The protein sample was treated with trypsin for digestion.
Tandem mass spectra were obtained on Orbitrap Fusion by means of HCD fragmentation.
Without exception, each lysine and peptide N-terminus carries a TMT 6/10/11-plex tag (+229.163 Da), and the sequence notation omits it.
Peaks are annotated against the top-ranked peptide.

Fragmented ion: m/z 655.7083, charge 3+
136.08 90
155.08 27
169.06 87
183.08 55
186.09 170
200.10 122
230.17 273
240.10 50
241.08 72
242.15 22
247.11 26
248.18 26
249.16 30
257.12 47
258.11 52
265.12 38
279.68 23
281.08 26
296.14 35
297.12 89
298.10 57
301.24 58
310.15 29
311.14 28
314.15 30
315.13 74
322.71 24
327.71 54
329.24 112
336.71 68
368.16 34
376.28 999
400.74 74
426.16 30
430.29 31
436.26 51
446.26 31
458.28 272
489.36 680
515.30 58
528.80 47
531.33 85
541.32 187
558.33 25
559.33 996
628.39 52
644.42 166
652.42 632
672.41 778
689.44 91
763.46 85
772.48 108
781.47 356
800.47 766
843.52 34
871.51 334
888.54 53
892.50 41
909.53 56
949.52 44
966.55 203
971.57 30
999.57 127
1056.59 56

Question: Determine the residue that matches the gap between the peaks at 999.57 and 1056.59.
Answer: The two peaks differ by 57.02; this matches glycine (G), residue mass 57.02.

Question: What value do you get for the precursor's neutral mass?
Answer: 1964.103 Da, from (m/z − 1.00728) × 3.

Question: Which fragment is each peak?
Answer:
y1 +K 376.28
y2 +I 489.36
y3 +Y 652.42
y4 +E 781.47
y5 +Q 909.53
y6 +G 966.55
b1 +V 329.24
b2 +E 458.28
b3 +T 559.33
b4 +I 672.41
b5 +Q 800.47
b6 +A 871.51
b7 +Q 999.57
b8 +G 1056.59
y4-H2O 763.46
y5-NH3 892.50
y5-H2O²⁺ 446.26
y6-NH3 949.52
b3-H2O 541.32
a1 301.24
a2 430.29
a3 531.33
a4 644.42
a5 772.48
a6 843.52
a7 971.57
int(QG) 186.09
int(QA) 200.10
int(QE-H2O) 240.10
int(IQ) 242.15
int(AQG) 257.12
int(QE) 258.11
int(GQE-H2O) 297.12
int(QGQ) 314.15
int(GQE) 315.13
Y immonium 136.08
intact tag 230.17

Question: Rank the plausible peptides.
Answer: VETIQAQGQEYIK
Match confidence: high, 99%
Next best: none close

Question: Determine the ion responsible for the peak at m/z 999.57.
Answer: That's b7 at m/z 999.57, in other words the first 7 residues (VETIQAQ), charge 1+.

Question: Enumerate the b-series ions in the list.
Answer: b1, b2, b3, b4, b5, b6, b7 and b8.

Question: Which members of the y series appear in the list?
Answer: y1, y2, y3, y4, y5 and y6.